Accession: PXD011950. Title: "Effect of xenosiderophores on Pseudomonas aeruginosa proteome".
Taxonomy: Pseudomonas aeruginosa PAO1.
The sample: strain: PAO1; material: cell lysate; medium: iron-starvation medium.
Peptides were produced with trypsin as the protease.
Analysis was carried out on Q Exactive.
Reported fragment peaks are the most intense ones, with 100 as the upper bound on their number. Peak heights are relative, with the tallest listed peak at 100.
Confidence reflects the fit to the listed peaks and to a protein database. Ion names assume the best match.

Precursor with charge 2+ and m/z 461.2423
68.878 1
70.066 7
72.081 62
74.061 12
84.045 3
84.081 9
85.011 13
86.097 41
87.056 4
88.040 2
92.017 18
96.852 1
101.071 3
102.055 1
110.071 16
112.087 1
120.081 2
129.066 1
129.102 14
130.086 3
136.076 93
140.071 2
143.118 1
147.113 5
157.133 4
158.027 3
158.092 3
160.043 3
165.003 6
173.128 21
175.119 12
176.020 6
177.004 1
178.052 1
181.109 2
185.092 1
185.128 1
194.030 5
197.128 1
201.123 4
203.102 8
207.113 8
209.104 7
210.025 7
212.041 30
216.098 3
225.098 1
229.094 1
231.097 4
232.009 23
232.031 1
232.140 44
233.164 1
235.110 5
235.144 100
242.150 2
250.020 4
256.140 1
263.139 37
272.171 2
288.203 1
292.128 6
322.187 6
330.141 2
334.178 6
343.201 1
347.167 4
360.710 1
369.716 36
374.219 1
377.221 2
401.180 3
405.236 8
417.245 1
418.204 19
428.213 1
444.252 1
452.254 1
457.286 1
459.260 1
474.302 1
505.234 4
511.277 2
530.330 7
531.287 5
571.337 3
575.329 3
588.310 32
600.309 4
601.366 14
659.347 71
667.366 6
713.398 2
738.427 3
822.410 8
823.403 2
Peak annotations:
- 175.12: y1+
- 232.14: y2+
- 347.17: y3+
- 418.20: y4+
- 531.29: y5+
- 588.31: y6+
- 659.35: y7+
- 822.41: y8+
- 263.14: b2+
- 334.18: b3+
- 158.09: y1-NH3+
- 330.14: y3-NH3+
- 401.18: y4-NH3+
- 235.14: a2+
- 101.07: int AG-CO
- 129.07: int AG
- 157.13: int LA-CO
- 185.13: int LA
- 242.15: int AGL
- 292.13: int YAG
- 72.08: Imm-V
- 86.10: Imm-L/I
- 88.04: Imm-D
- 112.09: Imm-R-NH3
- 136.08: Imm-Y
Candidate peptides: {"VYAGLADGR": 0.99}
Modified residues: none | Elemental formula: C40H64N12O13 | Theoretical neutral mass: 920.4716 Da | Precursor error: -1.7 ppm | Matched intensity: 59% | Bonds covered: 8 of 8 | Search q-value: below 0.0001 | Taxon: Pseudomonas aeruginosa | Precursor neutral mass: 920.470 Da | Stretches of unproven order: none